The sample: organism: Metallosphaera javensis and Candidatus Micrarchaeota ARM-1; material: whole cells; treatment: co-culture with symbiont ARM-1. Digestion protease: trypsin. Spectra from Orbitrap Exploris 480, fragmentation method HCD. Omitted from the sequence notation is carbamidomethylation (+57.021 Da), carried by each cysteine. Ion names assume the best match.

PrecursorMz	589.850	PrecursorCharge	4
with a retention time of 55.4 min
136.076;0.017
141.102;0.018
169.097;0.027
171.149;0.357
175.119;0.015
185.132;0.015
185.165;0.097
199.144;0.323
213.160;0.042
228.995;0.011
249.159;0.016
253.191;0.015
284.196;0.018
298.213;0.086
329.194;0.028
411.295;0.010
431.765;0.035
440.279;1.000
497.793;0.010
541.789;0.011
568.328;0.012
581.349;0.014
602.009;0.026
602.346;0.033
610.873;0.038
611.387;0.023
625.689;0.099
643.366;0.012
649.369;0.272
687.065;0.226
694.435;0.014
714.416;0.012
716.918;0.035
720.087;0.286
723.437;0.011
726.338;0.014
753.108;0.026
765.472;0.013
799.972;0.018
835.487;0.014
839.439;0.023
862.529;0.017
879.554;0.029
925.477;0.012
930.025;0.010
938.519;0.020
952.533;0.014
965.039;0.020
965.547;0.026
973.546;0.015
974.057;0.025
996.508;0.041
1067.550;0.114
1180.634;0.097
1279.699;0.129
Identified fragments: 175.119: y1 +R; 329.194: y3 +PG; 879.554: y8; 440.279: y8++; 497.793: y9++ +D; 610.873: y11++ +II; 716.918: y13++ +PD; 568.328: y15+++ +NR; 602.009: y16+++ +T; 625.689: y17+++ +A; 973.546: y18++ +A; 649.369: y18+++; 687.065: y19+++ +I; 720.087: y20+++ +V; 753.108: y21+++ +V; 199.144: b2 +VV; 298.213: b3 +V; 411.295: b4 +I; 581.349: y5-NH3; 694.435: y6-NH3; 765.472: y7-NH3; 862.529: y8-NH3; 431.765: y8-NH3++; 965.039: y18-NH3++; 171.149: a2; 141.102: internal PA-CO; 169.097: internal PA; 185.165: internal VI-CO; 213.160: internal VI; 284.196: internal VIA; 602.346: y16+++ isotope; 965.547: y18-NH3++ isotope
Best match: VVVIAATNRPDIIDPALLRPGR
Confidence in the match: 0.50
Next best: VVVIAATNRPDILDPALLRPGR (0.50)
Leucine and isoleucine cannot be told apart here.